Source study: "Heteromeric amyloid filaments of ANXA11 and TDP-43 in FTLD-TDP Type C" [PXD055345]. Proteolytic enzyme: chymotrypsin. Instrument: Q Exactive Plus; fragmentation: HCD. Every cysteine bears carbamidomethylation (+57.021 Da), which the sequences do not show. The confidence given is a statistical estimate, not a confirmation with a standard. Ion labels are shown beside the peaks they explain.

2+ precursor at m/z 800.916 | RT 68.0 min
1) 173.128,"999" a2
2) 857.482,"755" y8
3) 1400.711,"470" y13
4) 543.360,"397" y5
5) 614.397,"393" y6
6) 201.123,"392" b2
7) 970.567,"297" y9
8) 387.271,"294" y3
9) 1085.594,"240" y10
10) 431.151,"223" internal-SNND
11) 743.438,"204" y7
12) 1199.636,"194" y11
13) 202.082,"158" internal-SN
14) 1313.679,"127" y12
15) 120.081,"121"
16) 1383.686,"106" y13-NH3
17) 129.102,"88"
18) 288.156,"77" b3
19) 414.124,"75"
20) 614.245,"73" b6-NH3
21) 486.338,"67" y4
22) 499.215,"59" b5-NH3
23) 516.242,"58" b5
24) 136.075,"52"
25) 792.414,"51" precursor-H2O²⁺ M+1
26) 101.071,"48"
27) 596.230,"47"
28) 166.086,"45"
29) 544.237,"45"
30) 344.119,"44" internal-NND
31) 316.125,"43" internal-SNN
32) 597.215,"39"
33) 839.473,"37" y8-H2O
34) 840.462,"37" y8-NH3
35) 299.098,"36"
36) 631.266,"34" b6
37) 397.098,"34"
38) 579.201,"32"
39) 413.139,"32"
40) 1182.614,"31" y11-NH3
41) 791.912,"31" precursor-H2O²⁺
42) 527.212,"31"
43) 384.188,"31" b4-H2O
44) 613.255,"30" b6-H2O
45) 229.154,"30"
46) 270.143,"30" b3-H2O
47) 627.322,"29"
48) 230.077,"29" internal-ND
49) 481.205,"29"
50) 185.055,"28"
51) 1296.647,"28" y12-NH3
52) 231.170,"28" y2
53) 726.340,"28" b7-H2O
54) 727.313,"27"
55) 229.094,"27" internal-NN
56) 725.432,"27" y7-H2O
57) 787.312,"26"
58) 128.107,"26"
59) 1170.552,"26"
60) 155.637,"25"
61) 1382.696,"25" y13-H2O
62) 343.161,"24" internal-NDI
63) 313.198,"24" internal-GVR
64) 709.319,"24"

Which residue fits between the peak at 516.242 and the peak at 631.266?
gap=115.024; residue=aspartate (D); residue mass=115.027

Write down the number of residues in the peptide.
Peptide length = 15 residues.

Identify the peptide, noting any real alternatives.
TVSNNDINEAGVRVL
Estimated confidence: secure, 99%

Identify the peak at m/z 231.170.
Identity of m/z 231.170: y2 - the last 2 residues (VL), charge 1+.

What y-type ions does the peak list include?
y2, y3, y4, y5, y6, y7, y8, y9, y10, y11, y12 and y13.

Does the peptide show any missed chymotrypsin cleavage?
Missed cleavages: none.

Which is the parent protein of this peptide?
Ribonuclease inhibitor (RNH1, P13489), residues 176 to 190.